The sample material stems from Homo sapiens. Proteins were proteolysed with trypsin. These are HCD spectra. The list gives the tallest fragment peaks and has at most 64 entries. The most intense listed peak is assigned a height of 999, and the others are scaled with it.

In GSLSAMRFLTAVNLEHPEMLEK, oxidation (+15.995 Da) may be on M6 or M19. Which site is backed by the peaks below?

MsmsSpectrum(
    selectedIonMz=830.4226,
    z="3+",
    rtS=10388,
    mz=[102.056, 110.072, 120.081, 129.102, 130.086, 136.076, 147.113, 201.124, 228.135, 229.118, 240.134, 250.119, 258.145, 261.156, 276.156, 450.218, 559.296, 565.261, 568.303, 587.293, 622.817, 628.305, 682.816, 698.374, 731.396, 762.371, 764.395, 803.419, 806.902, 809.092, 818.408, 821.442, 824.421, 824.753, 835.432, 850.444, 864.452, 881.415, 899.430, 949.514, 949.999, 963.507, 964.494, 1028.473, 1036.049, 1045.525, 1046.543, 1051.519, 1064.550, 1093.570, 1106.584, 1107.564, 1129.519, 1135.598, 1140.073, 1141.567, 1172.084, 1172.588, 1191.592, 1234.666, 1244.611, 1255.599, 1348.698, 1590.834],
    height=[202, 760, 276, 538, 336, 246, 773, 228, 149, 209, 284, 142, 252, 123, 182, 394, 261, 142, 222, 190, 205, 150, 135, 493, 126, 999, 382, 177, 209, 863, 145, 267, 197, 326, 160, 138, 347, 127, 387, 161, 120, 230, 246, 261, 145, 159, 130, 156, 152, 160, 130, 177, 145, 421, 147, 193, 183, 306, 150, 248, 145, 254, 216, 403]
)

The modification is assigned to M19: GSLSAMRFLTAVNLEHPEM[+15.9949]LEK. y6 at 762.371, b11 at 1135.598 and b15 at 1590.834: consistent with M19, not with M6.

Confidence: 99%
Fragment assignments: 102.06: immonium E | 110.07: immonium H | 120.08: immonium F | 129.10: y1-H2O | 130.09: y1-NH3 | 147.11: y1 | 201.12: internal-SL | 228.14: internal-NL | 240.13: b3-H2O | 258.15: b3 | 276.16: y2 | 450.22: y7^2 | 559.30: b11-H2O^2 | 568.30: b11^2 | 628.31: y10^2 | 698.37: y6-CH4SO | 731.40: b14^2 | 762.37: y6 | 809.09: precursor-CH4SO^3 | 824.42: precursor-H2O^3 | 824.75: precursor-NH3^3 | 835.43: y7-CH4SO | 864.45: b16^2 | 881.42: y7-H2O | 899.43: y7 | 963.51: b9 | 1028.47: y8 | 1046.54: b10-H2O | 1064.55: b10 | 1107.56: b20^2 | 1135.60: b11 | 1141.57: y9 | 1172.08: b21^2 | 1172.59: b21^2 M+1 | 1234.67: b12 | 1255.60: y10 | 1348.70: b13 | 1590.83: b15